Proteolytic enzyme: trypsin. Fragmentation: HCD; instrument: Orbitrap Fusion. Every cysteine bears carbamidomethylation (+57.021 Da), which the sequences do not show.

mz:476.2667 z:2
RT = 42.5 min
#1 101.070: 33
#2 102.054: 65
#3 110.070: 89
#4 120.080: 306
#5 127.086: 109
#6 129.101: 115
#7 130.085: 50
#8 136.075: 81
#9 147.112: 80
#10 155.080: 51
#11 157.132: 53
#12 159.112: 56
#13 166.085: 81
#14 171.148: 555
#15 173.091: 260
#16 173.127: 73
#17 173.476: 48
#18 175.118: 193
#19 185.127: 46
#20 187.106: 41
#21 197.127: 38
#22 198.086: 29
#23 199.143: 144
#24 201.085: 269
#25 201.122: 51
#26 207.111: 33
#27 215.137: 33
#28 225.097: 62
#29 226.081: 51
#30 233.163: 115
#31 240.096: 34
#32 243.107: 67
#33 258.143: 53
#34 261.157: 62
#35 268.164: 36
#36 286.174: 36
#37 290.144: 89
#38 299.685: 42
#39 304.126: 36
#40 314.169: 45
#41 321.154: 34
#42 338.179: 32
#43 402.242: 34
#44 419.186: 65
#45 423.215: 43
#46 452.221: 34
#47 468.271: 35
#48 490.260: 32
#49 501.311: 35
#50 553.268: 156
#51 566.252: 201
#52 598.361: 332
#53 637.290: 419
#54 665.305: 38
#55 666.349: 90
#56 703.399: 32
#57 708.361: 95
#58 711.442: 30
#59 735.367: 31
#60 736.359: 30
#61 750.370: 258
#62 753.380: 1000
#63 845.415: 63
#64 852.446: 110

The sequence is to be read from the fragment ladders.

Precursor neutral mass is 950.519 Da (m/z 476.2667, charge state 2+).

Starting from water plus a proton (19.018), the y series reads from the C-terminus:
y1 175.118: +156.100 = R
y2 338.179: +163.061 = Y
y3 452.221: +114.042 = N
y4 553.268: +101.047 = T
y5 666.349: +113.081 = L/I
y6 753.380: +87.031 = S
y7 852.446: +99.066 = V
From: last y ion; to: whole peptide (MH+); difference: 99.08 = V

b series (read from the N-terminus; start 1.007, a proton):
b2 199.143: +198.136 = a mass that would fit V + V
b3 286.174: +87.031 = S

VVSLTNYR, calculated mass 950.519 Da, is the peptide that was matched. These steps cannot tell L from I.

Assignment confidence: high, 99%
Peaks accounted for:
imm Y 136.075
a2 171.148
y1 175.118
b2 199.143
b3-18 268.164
b3 286.174
y2-17 321.154
y2 338.179
y3 452.221
y4 553.268
y5 666.349
y6-18 735.367
y6-17 736.359
y6 753.380
y7 852.446
Likely also present: AEIAFEDR (2+), giving b2 201.085, y2 290.144, b3 314.169, y3 419.186, y4 566.252, y5 637.290, y6 750.370